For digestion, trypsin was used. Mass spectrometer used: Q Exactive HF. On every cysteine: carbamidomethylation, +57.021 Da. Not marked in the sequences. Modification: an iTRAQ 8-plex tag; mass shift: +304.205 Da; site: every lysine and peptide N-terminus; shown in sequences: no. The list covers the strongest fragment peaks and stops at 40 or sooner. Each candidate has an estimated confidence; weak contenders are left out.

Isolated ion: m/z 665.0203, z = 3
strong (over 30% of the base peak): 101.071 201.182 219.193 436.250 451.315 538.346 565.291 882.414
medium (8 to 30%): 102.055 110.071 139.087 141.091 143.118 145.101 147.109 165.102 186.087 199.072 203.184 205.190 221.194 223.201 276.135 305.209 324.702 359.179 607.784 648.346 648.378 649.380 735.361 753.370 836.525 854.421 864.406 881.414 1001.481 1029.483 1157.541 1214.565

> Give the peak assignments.
451.315 y1 +K, 538.346 y2 +S, 436.250 b1 +M, 565.291 b2 +E, 753.370 b4 +TS, 882.414 b5 +E, 1029.483 b6 +F, 1157.541 b7 +Q, 1214.565 b8 +G, 649.380 y3-17, 324.702 y3-18^2, 735.361 b4-18, 864.406 b5-18, 854.421 a5, 1001.481 a6, 186.087 internal QG, 276.135 internal FQ, 101.071 immonium Q, 102.055 immonium E, 305.209 whole tag

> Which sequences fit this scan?
METSEFQGLQSK - almost certain

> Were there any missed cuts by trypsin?
Zero missed sites.

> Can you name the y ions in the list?
y1 and y2.

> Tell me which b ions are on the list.
b1, b2, b4, b5, b6, b7 and b8.

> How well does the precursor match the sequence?
Calculated m/z: 665.0222; error: -2.8 ppm.